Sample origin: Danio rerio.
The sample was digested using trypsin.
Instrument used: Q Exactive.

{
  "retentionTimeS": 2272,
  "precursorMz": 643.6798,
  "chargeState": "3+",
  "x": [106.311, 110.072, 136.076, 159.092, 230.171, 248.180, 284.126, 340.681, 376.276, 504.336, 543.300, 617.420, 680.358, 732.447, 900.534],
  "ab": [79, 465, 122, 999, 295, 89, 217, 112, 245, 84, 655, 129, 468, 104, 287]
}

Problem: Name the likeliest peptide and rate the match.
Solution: [TMT6plex]-TPDHWYPADLQK[TMT6plex] 0.99

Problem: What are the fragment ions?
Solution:
- 110.072: imm(H)
- 136.076: imm(Y)
- 159.092: imm(W)
- 230.171: whole tag
- 284.126: internal PAD
- 340.681: b(4)++
- 376.276: y(1)
- 504.336: y(2)
- 543.300: b(3)
- 617.420: y(3)
- 680.358: b(4)
- 732.447: y(4)
- 900.534: y(6)

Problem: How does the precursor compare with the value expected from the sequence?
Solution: Against the calculated m/z of 643.6805, the error is -1.2 ppm.

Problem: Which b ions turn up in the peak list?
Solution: b3 and b4.

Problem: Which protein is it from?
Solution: glutathione transferase (gstt1a, E7EZ94), residues 80 to 91.

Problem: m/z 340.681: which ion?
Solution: The peak at m/z 340.681 comes from b(4)++, that is, the first 4 residues (TPDH), charge 2+.